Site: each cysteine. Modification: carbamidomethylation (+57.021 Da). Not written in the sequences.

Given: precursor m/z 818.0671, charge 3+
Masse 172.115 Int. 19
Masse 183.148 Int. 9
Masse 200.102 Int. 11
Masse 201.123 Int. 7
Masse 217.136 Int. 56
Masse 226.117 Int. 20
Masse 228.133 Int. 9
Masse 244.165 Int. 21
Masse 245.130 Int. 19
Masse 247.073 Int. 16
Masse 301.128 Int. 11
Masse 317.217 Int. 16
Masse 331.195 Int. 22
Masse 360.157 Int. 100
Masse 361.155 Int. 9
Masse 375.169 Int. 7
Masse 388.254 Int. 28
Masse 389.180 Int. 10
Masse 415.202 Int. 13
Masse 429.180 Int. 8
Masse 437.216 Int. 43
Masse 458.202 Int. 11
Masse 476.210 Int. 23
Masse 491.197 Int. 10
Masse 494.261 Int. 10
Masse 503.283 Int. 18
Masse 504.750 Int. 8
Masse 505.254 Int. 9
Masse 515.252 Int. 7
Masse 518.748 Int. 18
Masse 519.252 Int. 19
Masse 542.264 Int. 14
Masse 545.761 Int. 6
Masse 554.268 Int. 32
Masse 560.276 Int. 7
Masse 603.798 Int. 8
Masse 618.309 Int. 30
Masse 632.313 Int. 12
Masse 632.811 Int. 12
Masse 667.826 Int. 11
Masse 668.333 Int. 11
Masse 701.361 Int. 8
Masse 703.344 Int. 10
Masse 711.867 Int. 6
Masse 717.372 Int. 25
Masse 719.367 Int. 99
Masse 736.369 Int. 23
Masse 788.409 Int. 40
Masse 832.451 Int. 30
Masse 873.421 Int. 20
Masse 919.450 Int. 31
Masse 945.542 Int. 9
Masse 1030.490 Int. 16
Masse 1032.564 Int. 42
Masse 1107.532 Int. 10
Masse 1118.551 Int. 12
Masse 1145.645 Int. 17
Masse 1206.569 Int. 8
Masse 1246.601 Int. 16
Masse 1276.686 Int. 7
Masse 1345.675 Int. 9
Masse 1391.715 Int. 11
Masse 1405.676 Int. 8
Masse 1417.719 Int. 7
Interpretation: KMDTFIHYAVGAAQMAVDDAGLK (confidence 99%)
Bond coverage: 17 of 22 | Protein's organism: Nitrospira moscoviensis | Stretches of unproven order: K1-D3, F5-I6, G21-K23
Peak identities:
y3 +GLK 317.22
y4 +A 388.25
y5 +D 503.28
y6 +D 618.31
y7 +V 717.37
y8 +A 788.41
y9 +M 919.45
y11 +AQ 1118.55
y13 +GA 1246.60
y14 +V 1345.68
b3 +KMD 375.17
b4 +T 476.21
b6 +FI 736.37
b7 +H 873.42
b7^2+ 437.22
b8^2+ +Y 518.75
b9 +A 1107.53
b9^2+ 554.27
b10^2+ +V 603.80
b11^2+ +G 632.31
b12^2+ +A 667.83
b13 +A 1405.68
b13^2+ 703.34
y10-NH3 1030.49
y10-H2O^2+ 515.25
b4-H2O 458.20
b9-NH3^2+ 545.76
AQ internal 200.10
AVG internal 228.13
MD internal 247.07
HY internal 301.13
b8^2+ isotope 519.25
b11^2+ isotope 632.81
b12^2+ isotope 668.33

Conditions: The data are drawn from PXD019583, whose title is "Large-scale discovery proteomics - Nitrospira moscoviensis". Biological source: Nitrospira moscoviensis. Sample conditions: run type: fraction series; strain: M-1; genome: NZ_CP011801.1; material: cells; medium: NOB mineral salts medium with nitrite; setting: membrane bioreactor, steady state; extract: soluble protein fraction, high pH reversed-phase fractionated; fraction: high pH fraction 7. Digestion: trypsin. Instrument used: Q Exactive.